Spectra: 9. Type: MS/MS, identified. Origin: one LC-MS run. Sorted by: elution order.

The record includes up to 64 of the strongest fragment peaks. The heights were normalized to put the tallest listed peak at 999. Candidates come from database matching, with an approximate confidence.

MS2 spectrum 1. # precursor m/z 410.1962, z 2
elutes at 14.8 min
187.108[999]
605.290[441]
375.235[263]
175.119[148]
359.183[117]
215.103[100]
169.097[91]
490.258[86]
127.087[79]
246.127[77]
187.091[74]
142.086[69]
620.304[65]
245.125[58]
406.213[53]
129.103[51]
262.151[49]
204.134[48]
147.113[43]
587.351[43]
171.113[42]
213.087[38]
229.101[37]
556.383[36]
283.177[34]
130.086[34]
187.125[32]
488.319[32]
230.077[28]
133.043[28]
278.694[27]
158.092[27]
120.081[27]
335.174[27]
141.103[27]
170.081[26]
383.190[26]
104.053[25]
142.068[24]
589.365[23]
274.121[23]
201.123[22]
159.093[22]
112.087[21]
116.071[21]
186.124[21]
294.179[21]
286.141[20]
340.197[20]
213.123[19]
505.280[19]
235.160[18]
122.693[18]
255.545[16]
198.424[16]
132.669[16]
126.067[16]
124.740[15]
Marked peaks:
ion	m/z
imm. R-NH3	112.087
y1-NH3	158.092
y1	175.119
a2	187.108
internal-LS	201.123
b2	215.103
y2-NH3	245.125
y2	262.151
y3	375.235
y4	490.258
y5	605.290
Possible sequences:
- DVDDLSR - 0.99
Molecular formula: C32H54N10O15; Calculated monoisotopic mass: 818.3770 Da; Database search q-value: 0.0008
Looks chimeric with: TPDVAMGK, charge 2, m/z 409.71; its peaks: y1 147.113, y2 204.134, y3 335.174, y4 406.213, y5 505.280, y6 620.304

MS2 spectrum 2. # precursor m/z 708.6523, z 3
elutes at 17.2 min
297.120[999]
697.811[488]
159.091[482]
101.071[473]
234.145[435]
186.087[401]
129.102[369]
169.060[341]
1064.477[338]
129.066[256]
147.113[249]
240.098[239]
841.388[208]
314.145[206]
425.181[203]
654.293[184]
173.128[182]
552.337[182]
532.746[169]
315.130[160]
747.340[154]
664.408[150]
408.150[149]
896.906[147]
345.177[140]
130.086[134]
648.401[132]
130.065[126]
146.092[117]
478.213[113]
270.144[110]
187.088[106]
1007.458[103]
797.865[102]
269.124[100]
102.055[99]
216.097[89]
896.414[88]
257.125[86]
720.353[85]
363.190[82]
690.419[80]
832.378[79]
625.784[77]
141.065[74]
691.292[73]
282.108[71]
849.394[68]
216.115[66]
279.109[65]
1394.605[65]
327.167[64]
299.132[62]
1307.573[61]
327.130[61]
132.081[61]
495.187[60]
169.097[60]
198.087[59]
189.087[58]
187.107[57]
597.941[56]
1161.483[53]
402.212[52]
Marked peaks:
ion	m/z
imm. Q	101.071
a1	102.055
y1-H2O	129.102
y1-NH3	130.086
y1	147.113
imm. W	159.091
b2-H2O	169.060
internal-VS-H2O	169.097
internal-GQ	186.087
internal-VS	187.107
internal-ST	189.087
internal-QS-H2O	198.087
internal-QS	216.097
y2	234.145
internal-QQ	257.125
b3-H2O	297.120
internal-GQQ	314.145
b3	315.130
y3-H2O	345.177
y3	363.190
b4-H2O	425.181
y4	478.213
y10++	532.746
y11++	625.784
y12++	654.293
y13++	697.811
y6	720.353
y14++	747.340
y15++	797.865
y7-NH3	832.378
y16++	841.388
y7	849.394
y17-H2O++	896.414
y17-NH3++	896.906
y9	1007.458
y10	1064.477
y12	1307.573
y13	1394.605
Possible sequences:
- EGQQSTVSGWGGTENKDESK - 0.99
Molecular formula: C86H134N26O37; Calculated monoisotopic mass: 2122.9403 Da; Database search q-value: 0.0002; Source protein: Mannan-binding lectin serine protease 2 (LOC106597909, A0A1S3QWE3); Organism: Salmo salar

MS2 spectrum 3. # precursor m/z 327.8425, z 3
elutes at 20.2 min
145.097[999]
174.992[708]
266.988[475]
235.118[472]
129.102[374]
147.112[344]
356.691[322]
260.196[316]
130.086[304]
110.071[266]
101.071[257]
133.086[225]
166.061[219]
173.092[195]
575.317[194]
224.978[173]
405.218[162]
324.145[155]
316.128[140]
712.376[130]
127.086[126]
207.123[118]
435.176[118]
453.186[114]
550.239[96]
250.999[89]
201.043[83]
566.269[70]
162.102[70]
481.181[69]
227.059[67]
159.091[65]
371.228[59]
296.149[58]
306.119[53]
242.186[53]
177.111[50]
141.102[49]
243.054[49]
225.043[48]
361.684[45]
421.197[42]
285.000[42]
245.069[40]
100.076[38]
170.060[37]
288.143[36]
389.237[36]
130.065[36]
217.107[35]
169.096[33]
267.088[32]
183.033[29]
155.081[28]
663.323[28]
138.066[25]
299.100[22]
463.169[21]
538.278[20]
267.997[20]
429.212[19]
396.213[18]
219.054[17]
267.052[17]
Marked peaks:
ion	m/z
imm. H	110.071
y1-H2O	129.102
y1-NH3	130.086
internal-AP-CO	141.102
a2	145.097
y1	147.112
b2-H2O	155.081
imm. W	159.091
internal-AP	169.096
b2	173.092
internal-PH-CO	207.123
internal-PH	235.118
y2-H2O	242.186
y2	260.196
internal-HW-CO	296.149
internal-WE	316.128
internal-HW	324.145
y5++	356.691
y3-H2O	371.228
y3	389.237
y6-H2O++	396.213
y6++	405.218
internal-PHW	421.197
internal-WEI	429.212
internal-HWE-H2O	435.176
internal-HWE	453.186
internal-PHWE	550.239
internal-HWEI	566.269
y4	575.317
internal-PHWEI	663.323
y5	712.376
Possible sequences:
- TAPHWEIK - 0.99
Molecular formula: C46H68N12O12; Calculated monoisotopic mass: 980.5080 Da; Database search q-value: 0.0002; Source protein: Selenoprotein Pb (selenop2, A0A1S3LYL7); Organism: Salmo salar

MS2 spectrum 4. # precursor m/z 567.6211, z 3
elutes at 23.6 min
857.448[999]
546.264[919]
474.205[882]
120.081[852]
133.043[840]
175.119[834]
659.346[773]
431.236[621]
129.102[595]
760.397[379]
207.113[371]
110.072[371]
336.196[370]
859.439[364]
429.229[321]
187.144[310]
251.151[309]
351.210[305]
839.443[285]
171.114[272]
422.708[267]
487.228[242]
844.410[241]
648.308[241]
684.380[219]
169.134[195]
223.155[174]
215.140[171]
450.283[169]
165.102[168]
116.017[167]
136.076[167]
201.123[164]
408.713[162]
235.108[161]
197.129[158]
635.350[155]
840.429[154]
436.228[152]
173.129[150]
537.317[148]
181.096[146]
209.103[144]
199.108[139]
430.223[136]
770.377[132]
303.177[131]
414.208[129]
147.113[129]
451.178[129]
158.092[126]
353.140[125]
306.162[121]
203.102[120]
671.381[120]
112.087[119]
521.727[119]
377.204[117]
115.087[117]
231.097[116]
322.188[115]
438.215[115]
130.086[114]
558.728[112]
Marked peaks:
ion	m/z
imm. H	110.072
imm. R-NH3	112.087
imm. F	120.081
imm. C(cam)	133.043
y1-NH3	158.092
internal-PT-CO	171.114
internal-IS-CO	173.129
y1	175.119
internal-PT-H2O	181.096
internal-TL-CO	187.144
internal-TL-H2O	197.129
internal-PT	199.108
internal-IS	201.123
internal-SF-CO	207.113
internal-AH	209.103
internal-TL	215.140
internal-HI-CO	223.155
internal-SF	235.108
internal-HI	251.151
y2	303.177
internal-AHI	322.188
y3-NH3	414.208
b7++	422.708
y7++	429.229
y3	431.236
b4	450.283
b5	537.317
y4	546.264
y5	659.346
b6	684.380
y6	760.397
y7-H2O	839.443
y7-NH3	840.429
b7	844.410
y7	857.448
Possible sequences:
- KAHISFC(+57.02)PTLDQQR - 0.99
Molecular formula: C73H117N23O22S; Calculated monoisotopic mass: 1699.8464 Da; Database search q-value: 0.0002; Source protein: Inter-alpha-trypsin inhibitor heavy chain H3 (LOC106582936, A0A1S3P3C3); Organism: Salmo salar

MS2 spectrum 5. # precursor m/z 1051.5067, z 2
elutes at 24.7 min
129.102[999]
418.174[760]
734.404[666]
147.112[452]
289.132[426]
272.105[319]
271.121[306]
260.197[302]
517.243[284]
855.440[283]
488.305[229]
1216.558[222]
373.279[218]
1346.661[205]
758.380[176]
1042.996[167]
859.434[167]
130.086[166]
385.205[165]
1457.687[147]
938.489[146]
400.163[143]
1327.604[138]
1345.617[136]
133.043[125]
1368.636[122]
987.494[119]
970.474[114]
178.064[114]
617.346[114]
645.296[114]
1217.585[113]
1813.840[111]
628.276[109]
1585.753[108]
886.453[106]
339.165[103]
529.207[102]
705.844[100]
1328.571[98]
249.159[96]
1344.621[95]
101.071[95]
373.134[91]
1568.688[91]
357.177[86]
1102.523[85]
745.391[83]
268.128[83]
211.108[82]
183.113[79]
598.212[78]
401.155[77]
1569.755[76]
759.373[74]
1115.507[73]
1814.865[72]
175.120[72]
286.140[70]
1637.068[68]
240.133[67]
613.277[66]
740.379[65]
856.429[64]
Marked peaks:
ion	m/z
imm. Q	101.071
y1-H2O	129.102
y1-NH3	130.086
a1	133.043
y1	147.112
y2	260.197
b2-H2O	271.121
b2-NH3	272.105
b2	289.132
internal-EVQ-H2O	339.165
internal-EVQ	357.177
internal-QED	373.134
y3	373.279
b3-H2O	400.163
b3-NH3	401.155
b3	418.174
y4	488.305
b4	517.243
b10-H2O++	613.277
y5	617.346
b5-NH3	628.276
b5	645.296
b6-H2O	740.379
y6	745.391
b6	758.380
y7	859.434
b7	886.453
y8-NH3	970.474
y8	987.494
p-NH3++	1042.996
y9	1102.523
b9	1115.507
y10	1216.558
y11-NH3	1327.604
y11	1344.621
y11 13C	1345.617
y12	1457.687
y13	1585.753
Possible sequences:
- C(+57.02)KEVQLQNDQNQEDLLK - 0.90
Molecular formula: C86H144N26O33S; Calculated monoisotopic mass: 2101.0110 Da; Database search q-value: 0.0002; Source protein: Leucine-rich repeat-containing protein DDB_G0290503 isoform X1 (LOC106569441, A0ABM3CUI0); Organism: Salmo salar

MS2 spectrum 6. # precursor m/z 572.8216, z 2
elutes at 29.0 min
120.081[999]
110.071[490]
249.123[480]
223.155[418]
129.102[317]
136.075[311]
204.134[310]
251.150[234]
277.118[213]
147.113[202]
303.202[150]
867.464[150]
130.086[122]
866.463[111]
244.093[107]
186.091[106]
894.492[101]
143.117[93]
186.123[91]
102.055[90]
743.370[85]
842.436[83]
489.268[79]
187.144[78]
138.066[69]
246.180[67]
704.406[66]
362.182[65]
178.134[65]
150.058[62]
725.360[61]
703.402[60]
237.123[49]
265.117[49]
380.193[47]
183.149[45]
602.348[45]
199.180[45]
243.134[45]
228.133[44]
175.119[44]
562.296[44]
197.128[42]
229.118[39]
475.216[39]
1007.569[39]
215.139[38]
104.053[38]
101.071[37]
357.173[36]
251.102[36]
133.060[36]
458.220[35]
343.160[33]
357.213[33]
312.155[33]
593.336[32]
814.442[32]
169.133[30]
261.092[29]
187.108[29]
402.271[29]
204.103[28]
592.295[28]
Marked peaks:
ion	m/z
imm. E	102.055
imm. H	110.071
y1-H2O	129.102
y1-NH3	130.086
imm. Y	136.075
y1	147.113
y2-H2O	186.123
y2-NH3	187.108
y2	204.134
a2	223.155
b2	251.150
y3	303.202
b3-H2O	362.182
b3	380.193
y4	402.271
b5-H2O	562.296
b6-H2O	725.360
b6	743.370
a7	814.442
b7	842.436
y8	894.492
y9	1007.569
Possible sequences:
- HIELSYVVGK - 0.99
Molecular formula: C53H85N13O15; Calculated monoisotopic mass: 1143.6288 Da; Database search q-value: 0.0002; Source protein: Alpha-2-macroglobulin (LOC106580921, A0A1S3NRT6); Organism: Salmo salar
Looks chimeric with: FEYTINEVK, charge 2, m/z 571.79; its peaks: y2 246.180, b2 277.118, y4 489.268, y5 602.348, y6 703.402, y7 866.463

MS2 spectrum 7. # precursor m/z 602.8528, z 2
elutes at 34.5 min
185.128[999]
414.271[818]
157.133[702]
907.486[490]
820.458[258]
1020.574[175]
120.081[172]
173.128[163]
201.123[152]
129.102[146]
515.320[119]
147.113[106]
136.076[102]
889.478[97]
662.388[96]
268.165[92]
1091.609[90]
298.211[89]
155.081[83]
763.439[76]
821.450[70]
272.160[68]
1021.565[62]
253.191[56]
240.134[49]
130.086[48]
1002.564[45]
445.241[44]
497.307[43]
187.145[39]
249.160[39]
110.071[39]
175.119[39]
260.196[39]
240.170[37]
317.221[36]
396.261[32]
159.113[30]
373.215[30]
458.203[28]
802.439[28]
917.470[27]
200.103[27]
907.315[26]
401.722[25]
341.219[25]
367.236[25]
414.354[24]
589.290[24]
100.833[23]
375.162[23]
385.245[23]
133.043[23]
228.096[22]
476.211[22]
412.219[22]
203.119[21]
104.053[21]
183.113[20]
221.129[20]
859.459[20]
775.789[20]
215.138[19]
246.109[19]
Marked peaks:
ion	m/z
imm. F	120.081
y1-H2O	129.102
y1-NH3	130.086
y1	147.113
internal-PG	155.081
a2	157.133
internal-LS-CO	173.128
internal-LS-H2O	183.113
b2	185.128
internal-LS	201.123
internal-SGT-H2O	228.096
internal-SGT	246.109
y2	260.196
internal-PGI	268.165
internal-ALS	272.160
b3	298.211
y3	317.221
b4-H2O	367.236
y7-H2O++	373.215
b4	385.245
y4-H2O	396.261
y8-H2O++	401.722
y4	414.271
y9-H2O++	445.241
y5-H2O	497.307
y5	515.320
y6	662.388
y7	763.439
y8-H2O	802.439
y8	820.458
y9-H2O	889.478
y9	907.486
y10-H2O	1002.564
y10	1020.574
y11	1091.609
Possible sequences:
- IALSGTFTPGIK - 0.99
Molecular formula: C56H93N13O16; Calculated monoisotopic mass: 1203.6863 Da; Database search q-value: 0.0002

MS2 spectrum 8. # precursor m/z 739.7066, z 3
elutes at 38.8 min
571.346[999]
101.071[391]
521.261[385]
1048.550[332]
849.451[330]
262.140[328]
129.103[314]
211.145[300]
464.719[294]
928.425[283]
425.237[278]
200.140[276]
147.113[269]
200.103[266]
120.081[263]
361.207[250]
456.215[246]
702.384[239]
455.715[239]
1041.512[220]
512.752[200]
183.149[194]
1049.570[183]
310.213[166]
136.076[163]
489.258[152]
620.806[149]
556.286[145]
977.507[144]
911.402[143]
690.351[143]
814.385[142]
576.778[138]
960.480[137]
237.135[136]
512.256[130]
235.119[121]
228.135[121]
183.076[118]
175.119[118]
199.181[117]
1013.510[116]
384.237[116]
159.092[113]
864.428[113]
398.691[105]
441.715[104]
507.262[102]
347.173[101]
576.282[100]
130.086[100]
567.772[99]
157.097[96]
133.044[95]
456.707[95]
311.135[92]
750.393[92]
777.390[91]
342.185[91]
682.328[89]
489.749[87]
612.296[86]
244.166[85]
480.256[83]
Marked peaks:
ion	m/z
a1	101.071
imm. F	120.081
y1-H2O	129.103
y1-NH3	130.086
y1	147.113
internal-PL-CO	183.149
internal-QA	200.103
a2	200.140
internal-PL	211.145
b2	228.135
y2	262.140
internal-PLV	310.213
internal-MPL	342.185
internal-AQF	347.173
y3	361.207
b3	384.237
b7-H2O++	398.691
y7++	425.237
b8-H2O++	455.715
b8-H2O++ 13C	456.215
b8++	464.719
y8-H2O++	480.256
y8++	489.258
b9-H2O++	512.256
b9-NH3++	512.752
b9++	521.261
y5	571.346
b10-H2O++	576.282
b10-NH3++	576.778
b11-NH3++	612.296
b11++	620.806
b6-NH3	682.328
y6	702.384
b7-CH4SO	750.393
b7	814.385
y7	849.451
b8-CH4SO	864.428
b8-NH3	911.402
b8	928.425
y8-NH3	960.480
y8	977.507
b9	1041.512
y9	1048.550
Possible sequences:
- QVRPM(+15.99)ADNLQAQFMPLVDK - 0.99
Molecular formula: C96H157N27O29S2; Calculated monoisotopic mass: 2216.1082 Da; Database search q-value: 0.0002; Source protein: Type-4 ice-structuring protein LS-12 (AFP4, B9EPP5); Organism: Salmo salar

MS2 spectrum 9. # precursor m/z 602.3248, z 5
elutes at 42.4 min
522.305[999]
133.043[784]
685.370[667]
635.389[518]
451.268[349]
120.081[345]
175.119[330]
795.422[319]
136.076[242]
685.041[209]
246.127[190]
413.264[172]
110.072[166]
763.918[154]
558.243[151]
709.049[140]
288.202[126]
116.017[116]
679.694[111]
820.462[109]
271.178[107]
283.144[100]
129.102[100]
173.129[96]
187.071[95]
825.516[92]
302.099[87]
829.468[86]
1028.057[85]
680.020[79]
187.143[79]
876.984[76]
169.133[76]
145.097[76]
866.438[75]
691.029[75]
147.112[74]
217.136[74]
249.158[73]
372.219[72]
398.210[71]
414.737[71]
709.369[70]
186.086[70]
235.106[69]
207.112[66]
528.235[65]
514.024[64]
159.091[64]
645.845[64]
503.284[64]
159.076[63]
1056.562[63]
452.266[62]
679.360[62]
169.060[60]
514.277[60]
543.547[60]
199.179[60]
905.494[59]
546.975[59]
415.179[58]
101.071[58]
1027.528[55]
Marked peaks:
ion	m/z
a1	101.071
imm. H	110.072
imm. C(cam)	133.043
imm. Y	136.076
internal-GE-CO	159.076
b2-NH3	169.060
y1	175.119
b2	186.086
internal-GE	187.071
internal-AY-CO	207.112
internal-AY	235.106
y2-NH3	271.178
b3	283.144
y2	288.202
internal-GED	302.099
y6++	398.210
b8-H2O++	414.737
y3	451.268
y4	522.305
y5	635.389
b12-NH3++	645.845
b19+++	691.029
b14-NH3++	763.918
y6	795.422
b15-NH3++	820.462
b8-NH3	829.468
y7	866.438
b16-NH3++	876.984
b17-NH3++	905.494
b19-NH3++	1027.528
Possible sequences:
- QGPVHTILLNPHVHLIGEDAAC(+57.02)IAYIR - 0.90
Molecular formula: C135H215N39O37S; Calculated monoisotopic mass: 3006.5862 Da; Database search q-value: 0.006

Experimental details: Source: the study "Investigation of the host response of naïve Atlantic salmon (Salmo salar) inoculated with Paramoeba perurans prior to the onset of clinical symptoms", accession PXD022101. The biological source of the sample is Salmo salar. Serum diluted in Tris/SDS buffer, reduced with DTT, FASP clean-up, iodoacetamide alkylation, trypsin digestion, C18 StageTip desalting; 60 min C18 nanoLC gradient, Q Exactive data-dependent top-12 HCD, label-free. Recorded for this sample: material: blood serum. The digestion used trypsin. Precursors were fragmented using HCD; instrument: Q Exactive.